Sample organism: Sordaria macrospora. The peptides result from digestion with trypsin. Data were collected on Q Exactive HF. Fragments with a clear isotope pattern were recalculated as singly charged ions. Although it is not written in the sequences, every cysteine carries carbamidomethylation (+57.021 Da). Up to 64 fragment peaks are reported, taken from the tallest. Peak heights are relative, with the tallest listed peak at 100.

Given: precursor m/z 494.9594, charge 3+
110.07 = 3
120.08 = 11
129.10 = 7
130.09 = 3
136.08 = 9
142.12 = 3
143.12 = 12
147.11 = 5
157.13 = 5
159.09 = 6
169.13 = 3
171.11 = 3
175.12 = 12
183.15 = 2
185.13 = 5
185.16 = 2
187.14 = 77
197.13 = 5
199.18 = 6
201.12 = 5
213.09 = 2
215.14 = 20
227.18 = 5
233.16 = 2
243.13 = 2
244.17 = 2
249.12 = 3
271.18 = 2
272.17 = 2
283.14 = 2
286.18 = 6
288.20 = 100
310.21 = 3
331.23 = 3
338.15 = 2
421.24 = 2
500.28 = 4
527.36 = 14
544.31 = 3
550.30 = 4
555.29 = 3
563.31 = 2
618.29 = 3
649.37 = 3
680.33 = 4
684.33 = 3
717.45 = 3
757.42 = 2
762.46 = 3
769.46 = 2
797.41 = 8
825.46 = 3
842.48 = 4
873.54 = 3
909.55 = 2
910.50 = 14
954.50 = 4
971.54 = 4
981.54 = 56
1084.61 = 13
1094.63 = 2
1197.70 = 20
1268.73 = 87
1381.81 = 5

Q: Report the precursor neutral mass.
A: 1481.856 Da [(m/z − 1.00728) × 3].

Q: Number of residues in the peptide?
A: Length: 13 residues.

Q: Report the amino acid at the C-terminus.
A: Arginine (R)

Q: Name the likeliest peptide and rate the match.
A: TLALLESVRPDIR (99%)

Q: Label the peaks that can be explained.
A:
int. LA-CO 157.13
y1 175.12
int. LA 185.13
a2 187.14
b2-H2O 197.13
int. LL-CO 199.18
int. PD 213.09
b2 215.14
int. LL 227.18
int. LE 243.13
y2-NH3 271.18
b3 286.18
y2 288.20
y4 500.28
y7-NH3 825.46
y7 842.48
y8-NH3 954.50
y8 971.54
y9 1084.61
y10 1197.70
y11 1268.73
y12 1381.81